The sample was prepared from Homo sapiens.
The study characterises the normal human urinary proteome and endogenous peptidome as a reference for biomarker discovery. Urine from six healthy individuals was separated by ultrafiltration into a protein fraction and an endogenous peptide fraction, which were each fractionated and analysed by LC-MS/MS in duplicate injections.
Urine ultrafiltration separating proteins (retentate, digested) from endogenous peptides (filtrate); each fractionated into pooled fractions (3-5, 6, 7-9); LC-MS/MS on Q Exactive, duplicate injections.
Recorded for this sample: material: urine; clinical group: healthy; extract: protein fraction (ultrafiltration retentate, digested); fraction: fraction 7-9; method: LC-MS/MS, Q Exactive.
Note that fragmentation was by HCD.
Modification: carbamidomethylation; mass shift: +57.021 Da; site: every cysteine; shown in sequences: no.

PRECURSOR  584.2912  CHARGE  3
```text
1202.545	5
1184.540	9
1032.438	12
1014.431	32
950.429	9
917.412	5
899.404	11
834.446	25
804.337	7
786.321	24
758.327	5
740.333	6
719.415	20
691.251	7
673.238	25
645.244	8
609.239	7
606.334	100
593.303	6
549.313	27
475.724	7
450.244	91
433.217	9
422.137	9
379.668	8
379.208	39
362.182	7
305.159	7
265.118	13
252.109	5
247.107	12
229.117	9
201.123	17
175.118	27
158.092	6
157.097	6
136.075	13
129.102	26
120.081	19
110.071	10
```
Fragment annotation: 606.334 -> y6, 450.244 -> y4, 379.208 -> y3, 1014.431 -> b8-H2O, 175.118 -> y1, 549.313 -> y5, 129.102 -> internal GV-CO, 834.446 -> y8, 673.238 -> b5-H2O, 786.321 -> b6-H2O, 719.415 -> y7, 120.081 -> Imm-F, 201.123 -> internal ID-CO, 265.118 -> a2, 136.075 -> Imm-Y, 1032.438 -> b8, 899.404 -> b7-H2O, 110.071 -> Imm-H, 433.217 -> y4-NH3, 422.137 -> b3-H2O, 1184.540 -> b10-H2O, 229.117 -> internal ID, 305.159 -> y2-NH3, 804.337 -> b6, 691.251 -> b5, 362.182 -> y3-NH3, 158.092 -> y1-NH3, 740.333 -> b6-CH4SO, 157.097 -> internal GV, 917.412 -> b7, 252.109 -> internal NH, 1202.545 -> b10
ID: EYM[+15.9949]NHLIDIGVAGFR, 99%
Mods: oxidation on M3; Elemental formula: C78H119N21O23S; Theoretical neutral mass: 1749.8508 Da; Matched intensity: 91%; Bonds covered: 9 of 14; Precursor neutral mass: 1749.852 Da; Order taken from the database: E1-H5, G13-F14